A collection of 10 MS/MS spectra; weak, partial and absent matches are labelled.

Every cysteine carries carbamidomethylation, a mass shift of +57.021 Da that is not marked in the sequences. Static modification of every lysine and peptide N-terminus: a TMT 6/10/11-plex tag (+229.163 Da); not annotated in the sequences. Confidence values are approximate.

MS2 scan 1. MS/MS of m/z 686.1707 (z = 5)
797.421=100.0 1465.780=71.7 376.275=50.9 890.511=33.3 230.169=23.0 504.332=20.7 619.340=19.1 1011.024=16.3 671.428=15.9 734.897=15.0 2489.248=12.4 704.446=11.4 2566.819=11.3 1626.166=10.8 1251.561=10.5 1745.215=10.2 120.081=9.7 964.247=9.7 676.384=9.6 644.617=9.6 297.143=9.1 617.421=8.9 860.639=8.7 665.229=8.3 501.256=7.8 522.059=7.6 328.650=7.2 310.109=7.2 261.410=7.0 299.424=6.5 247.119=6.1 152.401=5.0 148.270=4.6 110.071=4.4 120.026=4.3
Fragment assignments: y(1) 376.28, y(2) 504.33, y(3) 617.42, y(4) 704.45, y(6) 890.51, b(5) 671.43, b(10)^2 619.34, b(12) 1465.78, b(13)^2 797.42, b(17)^2 1011.02, imm H 110.07, imm F 120.08, intact tag 230.17
Rank 1: SGLAIVSQHDLDQLQADAINAFGESLQK
Confidence: 0.90
Precursor neutral mass: 3425.817 Da

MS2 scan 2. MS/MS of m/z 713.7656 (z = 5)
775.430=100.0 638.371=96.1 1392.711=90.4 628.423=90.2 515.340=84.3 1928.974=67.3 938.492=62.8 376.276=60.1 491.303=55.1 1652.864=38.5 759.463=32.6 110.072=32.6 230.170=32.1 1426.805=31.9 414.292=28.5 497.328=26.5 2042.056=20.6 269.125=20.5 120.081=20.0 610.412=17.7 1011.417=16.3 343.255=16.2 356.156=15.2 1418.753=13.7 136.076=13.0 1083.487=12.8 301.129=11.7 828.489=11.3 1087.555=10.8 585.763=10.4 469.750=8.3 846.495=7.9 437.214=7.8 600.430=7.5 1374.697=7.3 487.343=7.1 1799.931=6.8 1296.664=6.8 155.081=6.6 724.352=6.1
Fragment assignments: y(1) 376.28, y(2) 491.30, y(3) 638.37, y(4) 775.43, y(5) 938.49, y(5)^2 469.75, y(10) 1392.71, b(1) 343.26, b(2) 414.29, b(3) 515.34, b(4) 628.42, b(5) 759.46, b(6) 846.50, b(11) 1418.75, b(13) 1652.86, b(14) 1799.93, b(15) 1928.97, b(16) 2042.06, y(10)-H2O 1374.70, b(3)-H2O 497.33, b(4)-H2O 610.41, b(6)-H2O 828.49, a(3) 487.34, a(4) 600.43, int(PG) 155.08, int(PGN) 269.13, int(YH) 301.13, int(PGNS) 356.16, imm H 110.07, imm F 120.08, imm Y 136.08, intact tag 230.17
Rank 1: LATLMSTEEGRPHFELMPGNSVYHFDK
Confidence: 0.99
Precursor neutral mass: 3563.792 Da

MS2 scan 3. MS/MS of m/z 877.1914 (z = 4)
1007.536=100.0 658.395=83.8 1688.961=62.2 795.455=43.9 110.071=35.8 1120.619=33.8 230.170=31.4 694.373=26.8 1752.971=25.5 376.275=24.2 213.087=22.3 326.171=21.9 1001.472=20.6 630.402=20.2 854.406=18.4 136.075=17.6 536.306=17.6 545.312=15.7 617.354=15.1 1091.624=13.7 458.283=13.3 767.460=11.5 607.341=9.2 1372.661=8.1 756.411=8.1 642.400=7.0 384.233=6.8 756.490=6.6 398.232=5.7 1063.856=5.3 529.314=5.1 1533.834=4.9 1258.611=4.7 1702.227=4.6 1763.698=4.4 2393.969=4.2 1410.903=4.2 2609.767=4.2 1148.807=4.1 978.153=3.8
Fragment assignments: y(1) 376.28, y(2) 536.31, y(3) 607.34, y(4) 694.37, y(5) 854.41, y(6) 1001.47, y(9) 1258.61, y(10) 1372.66, b(2) 458.28, b(3) 545.31, b(4) 658.40, b(5) 795.46, b(5)^2 398.23, b(7) 1007.54, b(8) 1120.62, b(9)^2 617.35, a(4) 630.40, a(5) 767.46, int(PD) 213.09, int(PDL) 326.17, imm H 110.07, imm Y 136.08, intact tag 230.17
Rank 1: LDSLHPDLIYNVSWNHNGSLFCSACK
Confidence: 0.99
Precursor neutral mass: 3504.736 Da

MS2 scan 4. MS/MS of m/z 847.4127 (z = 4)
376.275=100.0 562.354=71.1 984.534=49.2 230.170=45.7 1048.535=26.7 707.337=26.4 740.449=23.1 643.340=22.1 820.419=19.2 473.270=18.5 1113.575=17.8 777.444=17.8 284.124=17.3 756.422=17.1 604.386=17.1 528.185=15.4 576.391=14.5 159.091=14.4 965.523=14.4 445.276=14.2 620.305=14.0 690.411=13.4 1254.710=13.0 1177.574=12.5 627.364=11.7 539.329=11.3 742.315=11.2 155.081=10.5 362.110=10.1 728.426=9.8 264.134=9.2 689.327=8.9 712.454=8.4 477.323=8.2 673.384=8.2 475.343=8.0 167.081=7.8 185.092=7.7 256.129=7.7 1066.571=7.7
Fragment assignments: y(1) 376.28, y(2) 562.35, y(3) 690.41, y(4) 777.44, y(6) 965.52, y(7) 1066.57, b(2) 473.27, b(3) 620.31, b(4) 707.34, b(5) 820.42, b(7) 1048.54, b(8) 1177.57, y(3)-NH3 673.38, b(4)-CH4SO 643.34, b(4)-H2O 689.33, b(5)-CH4SO 756.42, b(7)-CH4SO 984.53, b(8)-CH4SO 1113.58, a(2) 445.28, int(PG) 155.08, int(PS-H2O) 167.08, int(PS) 185.09, int(EPG) 284.12, int(PPS(ph)) 362.11, imm W 159.09, intact tag 230.17
Rank 1: GWM(ox)SILDEPGEPPS(ph)PSLTTTSTSQWK
Confidence: 0.60
Could also be: GWM(ox)SILDEPGEPPSPS(ph)LTTTSTSQWK (0.15); GWM(ox)SILDEPGEPPSPSLT(ph)TTSTSQWK (0.05); GWM(ox)SILDEPGEPPSPSLTT(ph)TSTSQWK (0.05)
Same sequence; the site is what is uncertain.
Precursor neutral mass: 3385.622 Da

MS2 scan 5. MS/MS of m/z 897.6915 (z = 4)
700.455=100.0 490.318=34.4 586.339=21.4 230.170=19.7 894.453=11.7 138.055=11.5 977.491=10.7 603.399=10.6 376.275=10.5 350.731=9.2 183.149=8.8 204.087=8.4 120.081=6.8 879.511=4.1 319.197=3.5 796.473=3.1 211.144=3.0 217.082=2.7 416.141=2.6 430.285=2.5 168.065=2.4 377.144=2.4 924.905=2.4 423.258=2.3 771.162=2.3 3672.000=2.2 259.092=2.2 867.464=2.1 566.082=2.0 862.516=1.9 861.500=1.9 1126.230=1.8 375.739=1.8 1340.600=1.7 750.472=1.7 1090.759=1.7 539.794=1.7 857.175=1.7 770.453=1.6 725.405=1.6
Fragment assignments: y(1) 376.28, y(2) 490.32, y(3) 603.40, y(4) 700.46, y(4)^2 350.73, b(2) 430.29, b(6) 894.45, b(4)-H3PO4 586.34, b(6)-H3PO4 796.47, b(7)-H2O 977.49, int(PI-CO) 183.15, int(PI) 211.14, int(SE) 217.08, int(EE) 259.09, int(NDF) 377.14, int(DENG) 416.14, imm F 120.08, intact tag 230.17
Rank 1: VTSS(ph)PITSEEESNLSNDFIDENGLPINK
Confidence: 0.75
Could also be: VTS(ph)SPITSEEESNLSNDFIDENGLPINK (0.15)
Same sequence; the site is what is uncertain.
Precursor neutral mass: 3586.737 Da

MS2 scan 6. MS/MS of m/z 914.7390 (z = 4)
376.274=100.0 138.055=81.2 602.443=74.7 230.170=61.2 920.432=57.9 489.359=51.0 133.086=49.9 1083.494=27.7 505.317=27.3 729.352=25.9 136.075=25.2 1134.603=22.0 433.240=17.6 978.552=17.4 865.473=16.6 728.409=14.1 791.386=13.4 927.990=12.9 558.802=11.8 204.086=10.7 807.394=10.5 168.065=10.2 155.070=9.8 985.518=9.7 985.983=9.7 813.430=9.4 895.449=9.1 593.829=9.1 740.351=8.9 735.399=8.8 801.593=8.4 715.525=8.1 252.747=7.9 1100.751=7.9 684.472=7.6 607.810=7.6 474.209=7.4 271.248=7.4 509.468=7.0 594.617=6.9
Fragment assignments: y(1) 376.27, y(2) 489.36, y(3) 602.44, y(4) 715.53, b(4) 728.41, b(5) 865.47, b(5)^2 433.24, b(6) 978.55, b(10)^2 729.35, b(12)^2 807.39, b(8)-H3PO4 1134.60, intact tag 230.17
Rank 1: LQEQHLSS(ph)PQGVQLDIASQSLDQEILLK
Confidence: 0.70
Could also be: LQEQHLS(ph)SPQGVQLDIASQSLDQEILLK (0.20)
Same sequence; the site is what is uncertain.
Precursor neutral mass: 3654.927 Da

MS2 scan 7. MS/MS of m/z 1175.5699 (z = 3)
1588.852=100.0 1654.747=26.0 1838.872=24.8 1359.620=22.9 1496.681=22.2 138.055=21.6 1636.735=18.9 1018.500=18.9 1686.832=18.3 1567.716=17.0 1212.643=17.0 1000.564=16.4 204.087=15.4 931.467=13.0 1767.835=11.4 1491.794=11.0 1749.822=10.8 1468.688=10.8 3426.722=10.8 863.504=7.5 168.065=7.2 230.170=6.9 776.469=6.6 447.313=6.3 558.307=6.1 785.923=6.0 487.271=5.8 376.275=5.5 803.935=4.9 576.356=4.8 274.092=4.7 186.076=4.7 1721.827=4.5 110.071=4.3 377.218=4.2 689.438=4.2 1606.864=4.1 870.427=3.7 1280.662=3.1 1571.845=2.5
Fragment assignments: y(1) 376.28, y(2) 447.31, y(3) 576.36, y(4) 689.44, y(5) 776.47, y(6) 863.50, y(7) 1000.56, y(9) 1212.64, y(13) 1686.83, b(2) 487.27, b(3) 558.31, b(7) 931.47, b(8) 1018.50, b(11) 1359.62, b(12) 1496.68, b(13) 1567.72, b(14) 1654.75, b(15) 1767.84, b(16) 1838.87, y(12)-H3PO4 1491.79, y(13)-H3PO4 1588.85, y(14)-H2O^2 870.43, b(14)-H2O 1636.74, b(15)-H2O 1749.82, a(12) 1468.69, imm H 110.07, intact tag 230.17
Rank 1: QEASTGQSPEDHASLAPPLS(ph)PDHSSLEAK
Confidence: 0.99
Precursor neutral mass: 3523.688 Da

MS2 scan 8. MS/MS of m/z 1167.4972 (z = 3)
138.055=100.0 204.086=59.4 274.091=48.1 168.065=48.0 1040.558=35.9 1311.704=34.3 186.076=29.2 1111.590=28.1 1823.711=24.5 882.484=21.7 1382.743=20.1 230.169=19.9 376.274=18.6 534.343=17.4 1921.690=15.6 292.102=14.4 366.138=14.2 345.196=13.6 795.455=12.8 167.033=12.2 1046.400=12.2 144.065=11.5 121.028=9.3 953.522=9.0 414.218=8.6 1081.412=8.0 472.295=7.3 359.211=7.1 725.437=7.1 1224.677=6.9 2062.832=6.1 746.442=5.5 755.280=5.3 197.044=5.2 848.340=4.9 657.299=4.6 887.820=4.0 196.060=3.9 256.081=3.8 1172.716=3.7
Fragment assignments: y(1) 376.27, y(3) 534.34, y(6) 795.46, y(7) 882.48, y(8) 953.52, y(9) 1040.56, y(10) 1111.59, y(11) 1224.68, y(12) 1311.70, y(13) 1382.74, b(1) 345.20, b(4) 755.28, b(2)-H3PO4 414.22, b(4)-H3PO4 657.30, b(15)-H3PO4 1921.69, b(17)-H3PO4^2 1046.40, intact tag 230.17
Rank 1: DS(ph)QDAS(ph)AEQSDHDDEVASLASASGGFGTK
Confidence: 0.65
Could also be: DS(ph)QDASAEQS(ph)DHDDEVASLASASGGFGTK (0.35)
Same sequence; the site is what is uncertain.
Precursor neutral mass: 3499.470 Da

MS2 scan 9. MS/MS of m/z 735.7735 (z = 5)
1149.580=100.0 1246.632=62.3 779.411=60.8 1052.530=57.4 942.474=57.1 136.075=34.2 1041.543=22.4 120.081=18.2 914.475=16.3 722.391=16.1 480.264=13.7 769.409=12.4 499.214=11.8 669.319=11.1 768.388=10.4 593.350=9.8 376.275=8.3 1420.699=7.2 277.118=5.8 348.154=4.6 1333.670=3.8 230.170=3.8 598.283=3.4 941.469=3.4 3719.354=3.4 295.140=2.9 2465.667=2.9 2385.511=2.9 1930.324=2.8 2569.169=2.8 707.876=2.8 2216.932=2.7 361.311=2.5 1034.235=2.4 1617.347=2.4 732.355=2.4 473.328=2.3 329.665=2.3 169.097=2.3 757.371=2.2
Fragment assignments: y(6) 769.41, y(9) 1052.53, y(10) 1149.58, y(11) 1246.63, y(12) 1333.67, y(13) 1420.70, b(2) 480.26, b(3) 593.35, b(4) 722.39, b(5) 779.41, b(6) 942.47, b(7) 1041.54, a(6) 914.48, int(PA) 169.10, int(FE) 277.12, int(FEA) 348.15, int(PSQAD) 499.21, int(PSQADV) 598.28, imm F 120.08, imm Y 136.08, intact tag 230.17
Rank 1: SYIEGYVPSQADVAVFEAVSSPPPADLCHALR
Confidence: 0.90
Precursor neutral mass: 3673.831 Da

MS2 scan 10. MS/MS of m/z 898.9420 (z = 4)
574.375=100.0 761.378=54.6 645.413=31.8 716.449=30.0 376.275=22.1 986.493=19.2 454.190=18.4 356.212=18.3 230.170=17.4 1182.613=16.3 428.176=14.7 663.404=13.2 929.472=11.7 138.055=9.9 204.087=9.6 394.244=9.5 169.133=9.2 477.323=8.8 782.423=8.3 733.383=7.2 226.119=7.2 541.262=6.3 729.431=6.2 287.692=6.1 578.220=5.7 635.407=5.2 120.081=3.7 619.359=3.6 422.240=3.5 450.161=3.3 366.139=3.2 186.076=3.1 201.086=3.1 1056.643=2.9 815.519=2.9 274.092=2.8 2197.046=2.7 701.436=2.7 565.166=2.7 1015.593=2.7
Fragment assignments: y(1) 376.28, y(2) 477.32, y(3) 574.38, y(3)^2 287.69, y(4) 645.41, y(5) 716.45, y(6) 815.52, y(8) 1015.59, b(2) 454.19, b(5) 761.38, b(7) 929.47, b(8) 986.49, b(10) 1182.61, b(2)-H3PO4 356.21, b(5)-H3PO4 663.40, a(5) 733.38, int(EA) 201.09, int(PAG) 226.12, int(PAGPV) 422.24, intact tag 230.17
Rank 1: GS(ph)PPLPAGPVPS(ph)QDITLSSEEEAEVAAPTK
Confidence: 0.25
Could also be: GS(ph)PPLPAGPVPSQDITLS(ph)SEEEAEVAAPTK (0.25); GS(ph)PPLPAGPVPSQDITLSS(ph)EEEAEVAAPTK (0.20); GS(ph)PPLPAGPVPSQDIT(ph)LSSEEEAEVAAPTK (0.15)
Same sequence; the site is what is uncertain.
Precursor neutral mass: 3591.739 Da

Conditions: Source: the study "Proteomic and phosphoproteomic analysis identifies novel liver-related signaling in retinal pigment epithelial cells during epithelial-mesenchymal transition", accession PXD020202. The biological material was derived from Homo sapiens. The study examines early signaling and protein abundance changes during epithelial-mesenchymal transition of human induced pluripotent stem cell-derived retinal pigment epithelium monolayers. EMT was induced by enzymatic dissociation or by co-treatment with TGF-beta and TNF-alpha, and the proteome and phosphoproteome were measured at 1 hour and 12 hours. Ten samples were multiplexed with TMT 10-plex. enzyme=trypsin. Instrument used: Q Exactive. These are deconvoluted peaks, so an ion of higher charge, the precursor included, can appear at its 1+ m/z.